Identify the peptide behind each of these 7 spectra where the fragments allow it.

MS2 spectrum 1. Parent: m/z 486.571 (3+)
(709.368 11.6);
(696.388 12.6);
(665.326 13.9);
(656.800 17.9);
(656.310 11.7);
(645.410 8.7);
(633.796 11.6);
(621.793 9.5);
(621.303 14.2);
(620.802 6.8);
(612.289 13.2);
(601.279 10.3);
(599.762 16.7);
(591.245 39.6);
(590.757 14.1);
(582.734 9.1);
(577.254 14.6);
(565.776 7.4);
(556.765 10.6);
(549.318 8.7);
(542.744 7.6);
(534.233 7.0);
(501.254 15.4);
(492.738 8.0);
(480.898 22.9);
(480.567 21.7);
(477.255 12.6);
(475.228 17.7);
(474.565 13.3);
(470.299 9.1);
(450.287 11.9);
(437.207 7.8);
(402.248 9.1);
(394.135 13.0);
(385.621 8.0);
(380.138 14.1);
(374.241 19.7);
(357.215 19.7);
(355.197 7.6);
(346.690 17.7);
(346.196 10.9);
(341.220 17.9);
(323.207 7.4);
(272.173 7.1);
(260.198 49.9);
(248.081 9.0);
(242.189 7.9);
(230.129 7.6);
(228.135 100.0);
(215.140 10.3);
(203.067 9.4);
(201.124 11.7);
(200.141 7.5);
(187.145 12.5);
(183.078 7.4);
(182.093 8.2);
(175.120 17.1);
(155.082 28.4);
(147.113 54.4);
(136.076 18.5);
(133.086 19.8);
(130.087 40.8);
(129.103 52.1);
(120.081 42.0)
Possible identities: none found

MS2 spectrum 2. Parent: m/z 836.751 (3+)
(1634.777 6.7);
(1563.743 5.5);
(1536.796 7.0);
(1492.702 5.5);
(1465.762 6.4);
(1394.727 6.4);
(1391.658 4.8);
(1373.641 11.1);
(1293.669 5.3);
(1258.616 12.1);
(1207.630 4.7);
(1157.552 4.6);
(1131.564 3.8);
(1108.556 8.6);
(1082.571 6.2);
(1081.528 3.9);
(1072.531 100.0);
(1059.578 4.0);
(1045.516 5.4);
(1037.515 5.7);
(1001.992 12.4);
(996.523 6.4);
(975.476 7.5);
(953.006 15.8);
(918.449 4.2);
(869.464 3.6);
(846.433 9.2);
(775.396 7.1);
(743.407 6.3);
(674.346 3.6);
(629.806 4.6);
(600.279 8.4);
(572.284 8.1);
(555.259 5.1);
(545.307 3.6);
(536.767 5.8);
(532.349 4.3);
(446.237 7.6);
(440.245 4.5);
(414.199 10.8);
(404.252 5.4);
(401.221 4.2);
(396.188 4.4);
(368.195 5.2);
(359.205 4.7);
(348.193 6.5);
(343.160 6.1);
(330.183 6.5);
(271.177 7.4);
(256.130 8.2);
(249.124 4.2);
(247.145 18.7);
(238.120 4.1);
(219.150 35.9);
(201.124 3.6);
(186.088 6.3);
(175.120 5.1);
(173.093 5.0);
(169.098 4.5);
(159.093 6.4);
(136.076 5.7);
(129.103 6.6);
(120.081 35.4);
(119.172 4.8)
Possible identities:
1) VFTASPASIAATSFS[Phospho]EDTLKKEK - 50%
2) VFTASPASIAATSFSEDT[Phospho]LKKEK - 45%
Peak assignments, assuming the first:
(1634.777 6.7) [y14];
(1563.743 5.5) [y13];
(1536.796 7.0) [y14-H3PO4];
(1492.702 5.5) [y12];
(1465.762 6.4) [y13-H3PO4];
(1394.727 6.4) [y12-H3PO4];
(1391.658 4.8) [y11];
(1373.641 11.1) [y11-H2O];
(1293.669 5.3) [y11-H3PO4];
(1258.616 12.1) [none];
(1207.630 4.7) [none];
(1157.552 4.6) [y9];
(1131.564 3.8) [y21^2+];
(1108.556 8.6) [b21-NH3^2+];
(1082.571 6.2) [y21-H3PO4^2+];
(1081.528 3.9) [none];
(1072.531 100.0) [y20-NH3^2+];
(1059.578 4.0) [y9-H3PO4];
(1045.516 5.4) [y19^2+];
(1037.515 5.7) [none];
(1001.992 12.4) [y18^2+];
(996.523 6.4) [y19-H3PO4^2+];
(975.476 7.5) [none];
(953.006 15.8) [y18-H3PO4^2+];
(918.449 4.2) [none];
(869.464 3.6) [none];
(846.433 9.2) [none];
(775.396 7.1) [none];
(743.407 6.3) [none];
(674.346 3.6) [b7];
(629.806 4.6) [none];
(600.279 8.4) [none];
(572.284 8.1) [none];
(555.259 5.1) [none];
(545.307 3.6) [none];
(536.767 5.8) [none];
(532.349 4.3) [y4];
(446.237 7.6) [none];
(440.245 4.5) [none];
(414.199 10.8) [none];
(404.252 5.4) [y3];
(401.221 4.2) [b4-H2O];
(396.188 4.4) [none];
(368.195 5.2) [none];
(359.205 4.7) [none];
(348.193 6.5) [b3];
(343.160 6.1) [none];
(330.183 6.5) [b3-H2O];
(271.177 7.4) [none];
(256.130 8.2) [int. ASP];
(249.124 4.2) [int. FT];
(247.145 18.7) [b2];
(238.120 4.1) [int. ASP-H2O];
(219.150 35.9) [a2];
(201.124 3.6) [int. SI];
(186.088 6.3) [none];
(175.120 5.1) [none];
(173.093 5.0) [int. TA];
(169.098 4.5) [int. PA];
(159.093 6.4) [none];
(136.076 5.7) [none];
(129.103 6.6) [y1-H2O];
(120.081 35.4) [immonium F];
(119.172 4.8) [none]

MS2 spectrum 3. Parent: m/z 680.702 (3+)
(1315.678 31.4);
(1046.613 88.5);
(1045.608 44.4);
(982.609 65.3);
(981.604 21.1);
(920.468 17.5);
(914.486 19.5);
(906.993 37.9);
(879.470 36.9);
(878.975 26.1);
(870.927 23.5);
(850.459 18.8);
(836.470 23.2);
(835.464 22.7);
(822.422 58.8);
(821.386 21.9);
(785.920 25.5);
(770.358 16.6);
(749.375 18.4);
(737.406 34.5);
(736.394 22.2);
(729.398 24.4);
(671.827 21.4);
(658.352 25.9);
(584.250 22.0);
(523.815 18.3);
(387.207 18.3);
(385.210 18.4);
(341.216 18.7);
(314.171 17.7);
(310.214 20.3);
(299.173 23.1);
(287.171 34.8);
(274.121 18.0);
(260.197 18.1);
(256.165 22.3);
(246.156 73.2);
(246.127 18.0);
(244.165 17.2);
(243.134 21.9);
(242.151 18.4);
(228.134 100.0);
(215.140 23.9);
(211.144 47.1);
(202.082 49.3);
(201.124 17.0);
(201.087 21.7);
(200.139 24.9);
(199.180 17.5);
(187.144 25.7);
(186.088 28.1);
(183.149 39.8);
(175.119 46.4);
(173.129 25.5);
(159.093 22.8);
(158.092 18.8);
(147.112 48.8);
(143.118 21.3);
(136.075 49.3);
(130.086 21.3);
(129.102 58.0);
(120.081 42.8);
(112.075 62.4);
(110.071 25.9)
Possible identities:
1) AK[Formyl]LEAAIAEAEERGELALK - 30%
2) [Formyl]-AKLEAAIAEAEERGELALK - 10%
3) other - 60%
Peak assignments, assuming the first:
(1315.678 31.4) [y12];
(1046.613 88.5) [none];
(1045.608 44.4) [none];
(982.609 65.3) [none];
(981.604 21.1) [none];
(920.468 17.5) [none];
(914.486 19.5) [none];
(906.993 37.9) [y17^2+];
(879.470 36.9) [none];
(878.975 26.1) [none];
(870.927 23.5) [none];
(850.459 18.8) [y16^2+];
(836.470 23.2) [none];
(835.464 22.7) [none];
(822.422 58.8) [none];
(821.386 21.9) [none];
(785.920 25.5) [y15^2+];
(770.358 16.6) [none];
(749.375 18.4) [none];
(737.406 34.5) [none];
(736.394 22.2) [none];
(729.398 24.4) [none];
(671.827 21.4) [none];
(658.352 25.9) [y12^2+];
(584.250 22.0) [none];
(523.815 18.3) [none];
(387.207 18.3) [none];
(385.210 18.4) [none];
(341.216 18.7) [b3];
(314.171 17.7) [none];
(310.214 20.3) [none];
(299.173 23.1) [none];
(287.171 34.8) [none];
(274.121 18.0) [none];
(260.197 18.1) [y2];
(256.165 22.3) [none];
(246.156 73.2) [none];
(246.127 18.0) [none];
(244.165 17.2) [none];
(243.134 21.9) [none];
(242.151 18.4) [none];
(228.134 100.0) [b2];
(215.140 23.9) [none];
(211.144 47.1) [none];
(202.082 49.3) [none];
(201.124 17.0) [none];
(201.087 21.7) [none];
(200.139 24.9) [a2];
(199.180 17.5) [none];
(187.144 25.7) [none];
(186.088 28.1) [none];
(183.149 39.8) [none];
(175.119 46.4) [none];
(173.129 25.5) [none];
(159.093 22.8) [none];
(158.092 18.8) [none];
(147.112 48.8) [y1];
(143.118 21.3) [none];
(136.075 49.3) [none];
(130.086 21.3) [y1-NH3];
(129.102 58.0) [y1-H2O];
(120.081 42.8) [none];
(112.075 62.4) [none];
(110.071 25.9) [none]

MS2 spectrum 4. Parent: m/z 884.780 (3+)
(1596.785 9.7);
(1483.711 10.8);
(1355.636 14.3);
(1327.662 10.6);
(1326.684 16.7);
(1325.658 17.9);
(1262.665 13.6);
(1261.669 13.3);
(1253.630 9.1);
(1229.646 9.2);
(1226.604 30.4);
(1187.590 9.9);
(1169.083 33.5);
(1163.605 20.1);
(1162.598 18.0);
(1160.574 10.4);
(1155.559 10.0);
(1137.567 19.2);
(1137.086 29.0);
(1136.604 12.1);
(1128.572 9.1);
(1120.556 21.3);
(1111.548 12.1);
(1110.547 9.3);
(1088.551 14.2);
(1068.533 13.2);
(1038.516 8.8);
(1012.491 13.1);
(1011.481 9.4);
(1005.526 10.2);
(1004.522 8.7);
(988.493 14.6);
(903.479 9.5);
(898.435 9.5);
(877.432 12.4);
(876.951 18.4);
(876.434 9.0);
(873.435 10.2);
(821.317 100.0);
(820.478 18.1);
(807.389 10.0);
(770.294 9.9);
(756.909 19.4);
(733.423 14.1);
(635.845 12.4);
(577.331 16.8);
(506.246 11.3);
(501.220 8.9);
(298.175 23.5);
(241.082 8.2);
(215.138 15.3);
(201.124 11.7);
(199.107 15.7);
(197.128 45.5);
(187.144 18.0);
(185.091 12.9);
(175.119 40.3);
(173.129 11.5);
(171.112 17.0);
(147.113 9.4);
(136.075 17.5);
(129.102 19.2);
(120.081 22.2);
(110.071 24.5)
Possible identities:
1) LTTPTYGDLN[Deamidated]HLVSATM[Oxidation]SGVTTSLR - 80%
2) other - 20%
Peak assignments:
(1596.785 9.7) [none];
(1483.711 10.8) [none];
(1355.636 14.3) [none];
(1327.662 10.6) [b12];
(1326.684 16.7) [none];
(1325.658 17.9) [y13];
(1262.665 13.6) [y13-CH4SO M+1];
(1261.669 13.3) [y13-CH4SO];
(1253.630 9.1) [none];
(1229.646 9.2) [none];
(1226.604 30.4) [y12];
(1187.590 9.9) [none];
(1169.083 33.5) [y22^2+];
(1163.605 20.1) [none];
(1162.598 18.0) [none];
(1160.574 10.4) [y22-NH3^2+];
(1155.559 10.0) [none];
(1137.567 19.2) [none];
(1137.086 29.0) [none];
(1136.604 12.1) [none];
(1128.572 9.1) [none];
(1120.556 21.3) [y21^2+];
(1111.548 12.1) [y21-H2O^2+];
(1110.547 9.3) [none];
(1088.551 14.2) [y21-CH4SO^2+];
(1068.533 13.2) [y10];
(1038.516 8.8) [b20^2+];
(1012.491 13.1) [none];
(1011.481 9.4) [none];
(1005.526 10.2) [none];
(1004.522 8.7) [none];
(988.493 14.6) [y19^2+];
(903.479 9.5) [none];
(898.435 9.5) [none];
(877.432 12.4) [none];
(876.951 18.4) [none];
(876.434 9.0) [none];
(873.435 10.2) [none];
(821.317 100.0) [none];
(820.478 18.1) [none];
(807.389 10.0) [none];
(770.294 9.9) [none];
(756.909 19.4) [none];
(733.423 14.1) [y7];
(635.845 12.4) [none];
(577.331 16.8) [y5];
(506.246 11.3) [none];
(501.220 8.9) [none];
(298.175 23.5) [b3-H2O];
(241.082 8.2) [none];
(215.138 15.3) [b2];
(201.124 11.7) [none];
(199.107 15.7) [none];
(197.128 45.5) [b2-H2O];
(187.144 18.0) [a2];
(185.091 12.9) [none];
(175.119 40.3) [y1];
(173.129 11.5) [none];
(171.112 17.0) [none];
(147.113 9.4) [none];
(136.075 17.5) [immonium Y];
(129.102 19.2) [none];
(120.081 22.2) [none];
(110.071 24.5) [immonium H]

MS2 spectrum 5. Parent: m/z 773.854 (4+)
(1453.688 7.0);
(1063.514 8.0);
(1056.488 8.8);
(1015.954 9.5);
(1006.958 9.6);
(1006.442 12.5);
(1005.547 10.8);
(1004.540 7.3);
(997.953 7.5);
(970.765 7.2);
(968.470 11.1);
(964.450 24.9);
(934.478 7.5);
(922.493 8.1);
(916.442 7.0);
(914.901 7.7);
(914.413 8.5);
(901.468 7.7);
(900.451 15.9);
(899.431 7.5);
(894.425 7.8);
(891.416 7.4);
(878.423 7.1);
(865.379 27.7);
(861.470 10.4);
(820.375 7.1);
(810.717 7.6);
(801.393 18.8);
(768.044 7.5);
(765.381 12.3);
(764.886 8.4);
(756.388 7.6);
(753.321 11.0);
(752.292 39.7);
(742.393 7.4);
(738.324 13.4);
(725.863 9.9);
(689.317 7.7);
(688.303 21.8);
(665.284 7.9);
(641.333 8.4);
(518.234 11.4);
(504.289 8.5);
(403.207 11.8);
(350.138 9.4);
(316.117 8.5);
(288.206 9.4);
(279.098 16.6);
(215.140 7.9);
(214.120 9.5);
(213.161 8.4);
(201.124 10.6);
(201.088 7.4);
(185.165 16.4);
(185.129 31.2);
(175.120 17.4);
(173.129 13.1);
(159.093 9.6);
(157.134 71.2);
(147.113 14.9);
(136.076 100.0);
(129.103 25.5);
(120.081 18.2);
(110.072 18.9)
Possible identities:
1) TLYDAELSQMQSHISDTSVVLSM[Oxidation]DNNR with a sodium ion in place of a proton (+21.982 Da); the site is not settled - 40%
2) other - 60%
Peak assignments:
(1453.688 7.0) [none];
(1063.514 8.0) [y9];
(1056.488 8.8) [none];
(1015.954 9.5) [none];
(1006.958 9.6) [none];
(1006.442 12.5) [b18-H2O^2+];
(1005.547 10.8) [none];
(1004.540 7.3) [none];
(997.953 7.5) [none];
(970.765 7.2) [none];
(968.470 11.1) [none];
(964.450 24.9) [y8];
(934.478 7.5) [none];
(922.493 8.1) [none];
(916.442 7.0) [none];
(914.901 7.7) [none];
(914.413 8.5) [none];
(901.468 7.7) [none];
(900.451 15.9) [y8-CH4SO];
(899.431 7.5) [none];
(894.425 7.8) [none];
(891.416 7.4) [none];
(878.423 7.1) [none];
(865.379 27.7) [y7];
(861.470 10.4) [none];
(820.375 7.1) [none];
(810.717 7.6) [none];
(801.393 18.8) [none];
(768.044 7.5) [none];
(765.381 12.3) [none];
(764.886 8.4) [none];
(756.388 7.6) [none];
(753.321 11.0) [none];
(752.292 39.7) [y6];
(742.393 7.4) [none];
(738.324 13.4) [y13^2+];
(725.863 9.9) [none];
(689.317 7.7) [none];
(688.303 21.8) [y6-CH4SO];
(665.284 7.9) [none];
(641.333 8.4) [none];
(518.234 11.4) [y4];
(504.289 8.5) [none];
(403.207 11.8) [y3];
(350.138 9.4) [int. YDA];
(316.117 8.5) [int. DAE];
(288.206 9.4) [none];
(279.098 16.6) [none];
(215.140 7.9) [b2];
(214.120 9.5) [none];
(213.161 8.4) [none];
(201.124 10.6) [none];
(201.088 7.4) [none];
(185.165 16.4) [none];
(185.129 31.2) [none];
(175.120 17.4) [y1];
(173.129 13.1) [none];
(159.093 9.6) [none];
(157.134 71.2) [none];
(147.113 14.9) [none];
(136.076 100.0) [immonium Y];
(129.103 25.5) [none];
(120.081 18.2) [none];
(110.072 18.9) [immonium H]

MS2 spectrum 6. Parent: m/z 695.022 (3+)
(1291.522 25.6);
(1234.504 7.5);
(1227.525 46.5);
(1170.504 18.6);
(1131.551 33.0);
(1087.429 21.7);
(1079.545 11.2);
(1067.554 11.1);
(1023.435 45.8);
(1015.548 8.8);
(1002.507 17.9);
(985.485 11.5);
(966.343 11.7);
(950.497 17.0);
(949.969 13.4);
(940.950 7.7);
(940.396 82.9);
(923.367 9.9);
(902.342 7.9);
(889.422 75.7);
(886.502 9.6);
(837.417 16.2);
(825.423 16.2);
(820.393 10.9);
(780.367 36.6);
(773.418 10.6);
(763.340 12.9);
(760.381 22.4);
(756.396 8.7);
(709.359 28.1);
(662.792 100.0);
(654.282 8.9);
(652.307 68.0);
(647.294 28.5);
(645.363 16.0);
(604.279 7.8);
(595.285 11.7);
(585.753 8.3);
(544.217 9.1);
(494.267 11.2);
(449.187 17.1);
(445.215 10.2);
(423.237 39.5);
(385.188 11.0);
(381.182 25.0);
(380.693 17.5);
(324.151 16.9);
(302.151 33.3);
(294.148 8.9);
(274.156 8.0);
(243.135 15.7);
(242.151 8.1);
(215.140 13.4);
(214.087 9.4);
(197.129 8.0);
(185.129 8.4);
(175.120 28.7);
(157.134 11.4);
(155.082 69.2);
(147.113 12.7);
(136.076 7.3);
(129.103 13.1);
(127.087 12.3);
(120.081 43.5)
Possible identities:
1) RTMQ[Deamidated]ELEIELQSQLSM[Oxidation]K at M+2 - 90%
Calculated monoisotopic mass: 2080.0180 Da; Cleavages seen: 11 of 16
Peak assignments:
(1291.522 25.6) [none];
(1234.504 7.5) [none];
(1227.525 46.5) [none];
(1170.504 18.6) [none];
(1131.551 33.0) [b9];
(1087.429 21.7) [none];
(1079.545 11.2) [y9];
(1067.554 11.1) [none];
(1023.435 45.8) [none];
(1015.548 8.8) [y9-CH4SO];
(1002.507 17.9) [b8];
(985.485 11.5) [b8-NH3];
(966.343 11.7) [none];
(950.497 17.0) [y8];
(949.969 13.4) [none];
(940.950 7.7) [none];
(940.396 82.9) [none];
(923.367 9.9) [none];
(902.342 7.9) [none];
(889.422 75.7) [b7];
(886.502 9.6) [y8-CH4SO];
(837.417 16.2) [y7];
(825.423 16.2) [none];
(820.393 10.9) [y7-NH3];
(780.367 36.6) [none];
(773.418 10.6) [y7-CH4SO];
(763.340 12.9) [none];
(760.381 22.4) [b6];
(756.396 8.7) [none];
(709.359 28.1) [y6];
(662.792 100.0) [none];
(654.282 8.9) [none];
(652.307 68.0) [none];
(647.294 28.5) [b5];
(645.363 16.0) [y6-CH4SO];
(604.279 7.8) [none];
(595.285 11.7) [none];
(585.753 8.3) [none];
(544.217 9.1) [none];
(494.267 11.2) [y4];
(449.187 17.1) [none];
(445.215 10.2) [b7^2+];
(423.237 39.5) [none];
(385.188 11.0) [none];
(381.182 25.0) [y3];
(380.693 17.5) [b6^2+];
(324.151 16.9) [b5^2+];
(302.151 33.3) [none];
(294.148 8.9) [y2];
(274.156 8.0) [none];
(243.135 15.7) [none];
(242.151 8.1) [none];
(215.140 13.4) [none];
(214.087 9.4) [none];
(197.129 8.0) [none];
(185.129 8.4) [none];
(175.120 28.7) [none];
(157.134 11.4) [none];
(155.082 69.2) [none];
(147.113 12.7) [y1];
(136.076 7.3) [none];
(129.103 13.1) [y1-H2O];
(127.087 12.3) [none];
(120.081 43.5) [none]

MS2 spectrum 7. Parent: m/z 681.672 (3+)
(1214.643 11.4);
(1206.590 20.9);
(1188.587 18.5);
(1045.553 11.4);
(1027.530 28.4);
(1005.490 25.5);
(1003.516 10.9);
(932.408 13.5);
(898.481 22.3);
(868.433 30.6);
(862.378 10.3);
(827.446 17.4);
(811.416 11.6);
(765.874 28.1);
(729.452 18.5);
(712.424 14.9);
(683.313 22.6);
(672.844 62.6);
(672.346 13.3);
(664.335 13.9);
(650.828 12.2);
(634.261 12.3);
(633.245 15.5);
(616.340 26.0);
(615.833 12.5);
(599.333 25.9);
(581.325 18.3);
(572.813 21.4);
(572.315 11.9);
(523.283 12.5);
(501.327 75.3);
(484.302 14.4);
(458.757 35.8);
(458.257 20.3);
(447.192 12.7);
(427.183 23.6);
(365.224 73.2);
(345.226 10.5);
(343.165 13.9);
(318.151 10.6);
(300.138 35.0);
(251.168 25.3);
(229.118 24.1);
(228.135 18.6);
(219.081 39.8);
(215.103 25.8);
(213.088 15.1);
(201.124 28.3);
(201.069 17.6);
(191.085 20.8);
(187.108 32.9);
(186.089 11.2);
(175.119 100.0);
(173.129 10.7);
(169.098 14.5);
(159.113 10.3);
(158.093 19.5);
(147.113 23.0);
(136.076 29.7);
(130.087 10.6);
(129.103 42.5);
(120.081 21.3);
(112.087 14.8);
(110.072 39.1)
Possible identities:
1) VDINAPDVDVHGPDW[Oxidation]HLK - 35%
2) other - 65%
Peak assignments:
(1214.643 11.4) [none];
(1206.590 20.9) [none];
(1188.587 18.5) [none];
(1045.553 11.4) [none];
(1027.530 28.4) [none];
(1005.490 25.5) [y8];
(1003.516 10.9) [none];
(932.408 13.5) [none];
(898.481 22.3) [none];
(868.433 30.6) [y7];
(862.378 10.3) [none];
(827.446 17.4) [none];
(811.416 11.6) [y6];
(765.874 28.1) [y13^2+];
(729.452 18.5) [none];
(712.424 14.9) [none];
(683.313 22.6) [none];
(672.844 62.6) [none];
(672.346 13.3) [none];
(664.335 13.9) [none];
(650.828 12.2) [y11-H2O^2+];
(634.261 12.3) [none];
(633.245 15.5) [none];
(616.340 26.0) [none];
(615.833 12.5) [none];
(599.333 25.9) [y4];
(581.325 18.3) [y4-H2O];
(572.813 21.4) [none];
(572.315 11.9) [none];
(523.283 12.5) [none];
(501.327 75.3) [none];
(484.302 14.4) [none];
(458.757 35.8) [none];
(458.257 20.3) [none];
(447.192 12.7) [none];
(427.183 23.6) [none];
(365.224 73.2) [none];
(345.226 10.5) [none];
(343.165 13.9) [none];
(318.151 10.6) [none];
(300.138 35.0) [none];
(251.168 25.3) [none];
(229.118 24.1) [none];
(228.135 18.6) [none];
(219.081 39.8) [none];
(215.103 25.8) [b2];
(213.088 15.1) [none];
(201.124 28.3) [none];
(201.069 17.6) [none];
(191.085 20.8) [none];
(187.108 32.9) [a2];
(186.089 11.2) [none];
(175.119 100.0) [none];
(173.129 10.7) [none];
(169.098 14.5) [none];
(159.113 10.3) [none];
(158.093 19.5) [none];
(147.113 23.0) [y1];
(136.076 29.7) [none];
(130.087 10.6) [y1-NH3];
(129.103 42.5) [y1-H2O];
(120.081 21.3) [none];
(112.087 14.8) [none];
(110.072 39.1) [immonium H]

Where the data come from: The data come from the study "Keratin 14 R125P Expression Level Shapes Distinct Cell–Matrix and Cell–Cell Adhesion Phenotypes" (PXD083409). Organism(s): Homo sapiens. The study asks how the expression level of the dominant keratin 14 R125P mutation, which causes epidermolysis bullosa simplex, reshapes the adhesome and matrisome. Integrin adhesion complexes were isolated from isogenic human keratinocyte lines expressing defined ratios of wild-type and mutant K14 and quantified by label-free spectral-count proteomics. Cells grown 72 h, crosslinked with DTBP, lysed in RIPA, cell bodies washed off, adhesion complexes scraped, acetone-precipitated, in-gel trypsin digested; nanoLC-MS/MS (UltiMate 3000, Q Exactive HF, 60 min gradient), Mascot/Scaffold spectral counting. Recorded for this sample: material: integrin adhesion complexes from keratinocytes; time: 72 h culture; extract: DTBP-crosslinked integrin adhesion complex isolation, in-gel trypsin digestion. Protease for the digest: trypsin. Instrument used: Q Exactive HF.